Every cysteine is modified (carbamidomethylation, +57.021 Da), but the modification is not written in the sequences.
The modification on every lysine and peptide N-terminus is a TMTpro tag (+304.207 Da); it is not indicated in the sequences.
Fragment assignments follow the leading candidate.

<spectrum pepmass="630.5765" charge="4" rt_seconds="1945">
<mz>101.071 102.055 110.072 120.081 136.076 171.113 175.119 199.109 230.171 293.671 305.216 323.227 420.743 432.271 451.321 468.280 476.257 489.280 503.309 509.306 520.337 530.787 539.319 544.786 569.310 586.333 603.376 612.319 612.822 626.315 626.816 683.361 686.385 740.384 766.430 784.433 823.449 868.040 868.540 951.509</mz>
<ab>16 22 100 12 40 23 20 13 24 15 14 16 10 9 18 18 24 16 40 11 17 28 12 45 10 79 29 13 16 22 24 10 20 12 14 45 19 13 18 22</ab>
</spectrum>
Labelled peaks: 175.119 -> y1 +R, 489.280 -> y4 +SNI, 586.333 -> y5 +P, 293.671 -> y5++, 784.433 -> y7 +PT, 539.319 -> b2 +SF, 686.385 -> b3 +F, 823.449 -> b4 +H, 951.509 -> b5 +Q, 476.257 -> b5++, 544.786 -> b6++ +H, 626.315 -> b7++ +Y, 569.310 -> y5-NH3, 766.430 -> y7-H2O, 171.113 -> int. LG, 199.109 -> int. PT, 101.071 -> immonium Q, 102.055 -> immonium E, 110.072 -> immonium H, 120.081 -> immonium F, 136.076 -> immonium Y, 305.216 -> tag ion, 626.816 -> b7++ isotope
Peptide call: SFFHQHYLGGQEPTPSNIR (99%)
Modifications: only the fixed ones | Formula: C108[13C]7H168N30[15N]2O32 | Theoretical neutral mass: 2518.2678 Da | Error: +3.6 ppm | Explained intensity: 68% | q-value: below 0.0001 | Organism: Mus musculus | Precursor neutral mass: 2518.277 Da | Residues the ladder does not order: S1-F2, L8-E12, P13-T14, S16-I18

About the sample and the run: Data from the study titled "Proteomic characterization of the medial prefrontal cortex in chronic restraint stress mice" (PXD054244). The sample was sourced from Mus musculus. The sample: material: medial prefrontal cortex. Protease used: trypsin. Instrument of acquisition: Orbitrap Fusion Lumos.